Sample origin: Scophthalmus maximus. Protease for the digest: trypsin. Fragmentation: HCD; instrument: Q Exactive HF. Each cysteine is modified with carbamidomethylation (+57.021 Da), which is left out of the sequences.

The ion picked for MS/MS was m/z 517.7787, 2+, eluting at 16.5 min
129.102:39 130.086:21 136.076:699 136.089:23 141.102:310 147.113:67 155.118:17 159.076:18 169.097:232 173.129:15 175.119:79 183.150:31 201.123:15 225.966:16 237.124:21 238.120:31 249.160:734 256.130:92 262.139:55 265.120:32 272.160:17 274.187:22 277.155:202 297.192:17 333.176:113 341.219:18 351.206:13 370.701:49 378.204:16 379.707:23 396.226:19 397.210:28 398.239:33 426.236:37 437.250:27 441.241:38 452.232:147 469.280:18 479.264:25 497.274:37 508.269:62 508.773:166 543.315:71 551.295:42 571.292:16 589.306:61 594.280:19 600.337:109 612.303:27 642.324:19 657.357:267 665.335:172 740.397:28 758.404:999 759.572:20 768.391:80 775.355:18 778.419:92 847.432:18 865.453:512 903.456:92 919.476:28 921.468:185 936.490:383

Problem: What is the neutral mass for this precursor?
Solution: Taking the proton mass 1.00728 off the m/z and then multiplying by 2 gives 1033.543 Da.

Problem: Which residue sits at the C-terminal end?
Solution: Lysine (K).

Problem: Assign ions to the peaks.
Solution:
758.40  y8
249.16  a2
136.08  imm Y
657.36  y7
277.16  b2
921.47  y9
508.77  prec-H2O++
452.23  y9-H2O++
333.18  y3
600.34  y6
903.46  y9-H2O
543.32  y5
147.11  y1
589.31  b6
262.14  y2
370.70  y8-H2O++
129.10  y1-H2O
265.12  internal-YT
740.40  y8-H2O
397.21  internal-PIAD
379.71  y8++
130.09  y1-NH3
237.12  internal-YT-CO
159.08  internal-TG
272.16  y5++
571.29  b6-H2O
378.20  b3

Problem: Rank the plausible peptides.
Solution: LYTGGPIADK (firm)